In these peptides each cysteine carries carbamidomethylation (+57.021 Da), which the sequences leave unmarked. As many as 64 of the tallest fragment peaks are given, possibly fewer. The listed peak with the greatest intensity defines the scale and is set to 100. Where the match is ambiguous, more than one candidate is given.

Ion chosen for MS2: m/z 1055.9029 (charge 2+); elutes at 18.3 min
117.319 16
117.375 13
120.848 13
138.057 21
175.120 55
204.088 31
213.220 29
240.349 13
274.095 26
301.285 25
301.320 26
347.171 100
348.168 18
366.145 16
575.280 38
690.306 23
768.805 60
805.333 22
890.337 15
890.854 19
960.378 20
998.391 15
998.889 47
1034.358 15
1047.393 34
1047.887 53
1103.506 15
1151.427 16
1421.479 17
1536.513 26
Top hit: DTDQDGRGDACDDDIDGDR (0.99)
Modified residues: only the fixed ones
Calculated mass: 2109.7777 Da
Precursor mass error: +6.4 ppm
Share of listed intensity explained: 59%
Bond coverage: 9 of 18
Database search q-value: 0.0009
Protein match: Cartilage oligomeric matrix protein (COMP, P49747)
Protein positions: 361-379
Annotation:
mz,ion
175.12,y1
347.17,y3
575.28,y5
690.31,y6
805.33,y7
1151.43,y10
768.81,y14^2+
890.34,y16^2+
998.39,y18^2+
960.38,b9
1421.48,b13
1536.51,b14
1047.39,precursor-17^2+
1047.89,precursor-17^2+ M+1

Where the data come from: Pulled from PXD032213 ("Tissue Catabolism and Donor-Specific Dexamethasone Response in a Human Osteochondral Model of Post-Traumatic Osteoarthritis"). Organism(s): Homo sapiens. The protease here was trypsin. Fragmentation: HCD; instrument: Q Exactive HF-X.